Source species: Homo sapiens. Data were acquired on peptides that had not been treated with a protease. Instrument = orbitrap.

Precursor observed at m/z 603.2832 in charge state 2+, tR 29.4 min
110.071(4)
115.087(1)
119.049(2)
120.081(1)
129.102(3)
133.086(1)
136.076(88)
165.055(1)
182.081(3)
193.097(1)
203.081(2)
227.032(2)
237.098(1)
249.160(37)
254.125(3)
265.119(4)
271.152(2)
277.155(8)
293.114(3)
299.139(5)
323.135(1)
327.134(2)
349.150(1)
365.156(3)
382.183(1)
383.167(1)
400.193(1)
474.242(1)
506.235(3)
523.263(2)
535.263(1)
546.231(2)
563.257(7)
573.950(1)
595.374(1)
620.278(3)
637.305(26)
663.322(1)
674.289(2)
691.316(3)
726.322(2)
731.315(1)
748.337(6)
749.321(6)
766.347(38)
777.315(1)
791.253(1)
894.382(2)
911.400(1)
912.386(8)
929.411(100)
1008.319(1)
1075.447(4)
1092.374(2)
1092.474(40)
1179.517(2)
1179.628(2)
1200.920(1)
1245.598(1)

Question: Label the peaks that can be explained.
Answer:
- 136.076: imm. Y
- 182.081: y1
- 249.160: a2
- 265.119: internal-YE-CO
- 271.152: internal-NR
- 277.155: b2
- 293.114: internal-YE
- 299.139: internal-YY-CO
- 327.134: internal-YY
- 349.150: y3-H2O
- 382.183: internal-ENR-H2O
- 400.193: internal-ENR
- 506.235: y4-NH3
- 523.263: y4
- 563.257: internal-YENR
- 620.278: y5-NH3
- 637.305: y5
- 748.337: y6-H2O
- 749.321: y6-NH3
- 766.347: y6
- 911.400: y7-H2O
- 912.386: y7-NH3
- 929.411: y7
- 1075.447: y8-NH3
- 1092.474: y8

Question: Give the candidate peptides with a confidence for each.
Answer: IYYENRQGY
Match probability: 0.99

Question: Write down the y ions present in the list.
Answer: y1, y4, y5, y6, y7 and y8.

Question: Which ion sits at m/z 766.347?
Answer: m/z 766.347 = y6; the last 6 residues (ENRQGY), charge 1+.